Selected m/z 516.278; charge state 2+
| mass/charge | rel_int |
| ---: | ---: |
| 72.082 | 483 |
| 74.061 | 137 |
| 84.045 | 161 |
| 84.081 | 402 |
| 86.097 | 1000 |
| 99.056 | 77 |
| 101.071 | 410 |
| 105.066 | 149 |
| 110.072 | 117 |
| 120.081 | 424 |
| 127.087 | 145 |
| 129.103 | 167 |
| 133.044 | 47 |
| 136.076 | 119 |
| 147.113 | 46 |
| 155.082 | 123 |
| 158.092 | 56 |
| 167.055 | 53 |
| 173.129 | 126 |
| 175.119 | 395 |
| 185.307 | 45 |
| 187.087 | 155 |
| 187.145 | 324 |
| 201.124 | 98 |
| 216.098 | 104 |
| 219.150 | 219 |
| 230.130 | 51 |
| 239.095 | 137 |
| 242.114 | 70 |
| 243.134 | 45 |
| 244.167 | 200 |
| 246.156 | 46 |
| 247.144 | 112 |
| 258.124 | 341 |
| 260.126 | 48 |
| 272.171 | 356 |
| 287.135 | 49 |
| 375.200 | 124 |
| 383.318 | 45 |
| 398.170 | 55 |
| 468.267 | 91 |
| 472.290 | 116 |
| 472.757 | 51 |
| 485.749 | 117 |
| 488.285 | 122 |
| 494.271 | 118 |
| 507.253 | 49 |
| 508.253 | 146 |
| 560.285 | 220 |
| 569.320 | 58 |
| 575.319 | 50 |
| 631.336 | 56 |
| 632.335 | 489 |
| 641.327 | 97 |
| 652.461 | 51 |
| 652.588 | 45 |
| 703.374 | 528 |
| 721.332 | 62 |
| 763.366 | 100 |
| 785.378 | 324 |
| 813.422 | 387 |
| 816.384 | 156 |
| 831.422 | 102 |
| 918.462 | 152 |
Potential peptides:
1. LSQAGSLAER (99%)
Modified residues: none | Chemical formula: C42H74N14O16 | Theoretical neutral mass: 1030.5407 Da | Matched intensity: 40% | Backbone bonds with an ion: 8 of 9 | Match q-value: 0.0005 | Order taken from the database: A8-E9
Matched peaks:
* 84.045 = imm(E-H2O)
* 86.097 = imm(L/I)
* 101.071 = imm(Q)
* 158.092 = y1-NH3
* 173.129 = a2
* 175.119 = y1
* 201.124 = b2
* 216.098 = internal AGS
* 287.135 = y2-NH3
* 375.200 = y3
* 488.285 = y4
* 575.319 = y5
* 632.335 = y6
* 703.374 = y7
* 813.422 = y8-H2O
* 831.422 = y8
* 918.462 = y9

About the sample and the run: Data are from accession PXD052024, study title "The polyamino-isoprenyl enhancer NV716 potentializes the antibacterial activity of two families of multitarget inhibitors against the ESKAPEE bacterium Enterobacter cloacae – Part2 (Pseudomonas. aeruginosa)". This one is from Pseudomonas aeruginosa BWHPSA046. Recorded for this sample: strain: PAO1; material: total cell lysate; extract: streptavidin enrichment of desthiobiotin-clicked proteins. The protease used was trypsin. Instrument = Q Exactive Plus. Fragment m/z values are singly charged equivalents where a charge could be assigned, and as recorded otherwise.